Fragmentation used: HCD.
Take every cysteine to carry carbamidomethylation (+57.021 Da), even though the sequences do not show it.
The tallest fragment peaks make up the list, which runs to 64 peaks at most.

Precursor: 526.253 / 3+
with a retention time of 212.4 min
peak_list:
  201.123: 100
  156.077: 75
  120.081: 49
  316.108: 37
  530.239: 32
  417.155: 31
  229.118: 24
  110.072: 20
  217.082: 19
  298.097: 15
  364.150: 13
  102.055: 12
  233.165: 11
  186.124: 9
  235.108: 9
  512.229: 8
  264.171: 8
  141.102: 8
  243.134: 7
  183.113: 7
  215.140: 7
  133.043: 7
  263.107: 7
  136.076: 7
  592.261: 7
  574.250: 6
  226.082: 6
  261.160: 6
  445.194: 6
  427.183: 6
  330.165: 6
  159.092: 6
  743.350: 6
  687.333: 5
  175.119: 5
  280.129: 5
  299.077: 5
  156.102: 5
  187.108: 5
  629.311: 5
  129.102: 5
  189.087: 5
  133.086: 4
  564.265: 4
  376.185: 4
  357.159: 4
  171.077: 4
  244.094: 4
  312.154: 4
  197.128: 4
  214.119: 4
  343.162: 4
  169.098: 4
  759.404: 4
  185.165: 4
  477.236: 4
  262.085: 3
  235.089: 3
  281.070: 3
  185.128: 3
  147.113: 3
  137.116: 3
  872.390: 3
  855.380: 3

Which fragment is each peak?
immonium E = 102.055; immonium H = 110.072; immonium F = 120.081; immonium C(cam) = 133.043; y1 = 156.077; int(NV-CO) = 186.124; int(TD-CO) = 189.087; int(LT-H2O) = 197.128; a2 = 201.123; int(NV) = 214.119; int(LT) = 215.140; int(TD) = 217.082; int(EN-H2O) = 226.082; b2 = 229.118; int(FL-CO) = 233.165; int(LE) = 243.134; int(EN) = 244.094; int(FL) = 261.160; int(TC) = 262.085; y2-H2O = 298.097; b3-H2O = 312.154; y2 = 316.108; b3 = 330.165; int(ENV) = 343.162; int(TDF) = 364.150; int(DFL) = 376.185; y3 = 417.155; b4-H2O = 427.183; b4 = 445.194; int(LTDF) = 477.236; y4-H2O = 512.229; y4 = 530.239; a5 = 564.265; b5-H2O = 574.250; b5 = 592.261; y5 = 629.311; b6-H2O = 687.333; y6 = 743.350; y7 = 872.390

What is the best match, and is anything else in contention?
1) DLTDFLENVLTCH [99%]

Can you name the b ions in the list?
b2, b3, b4 and b5.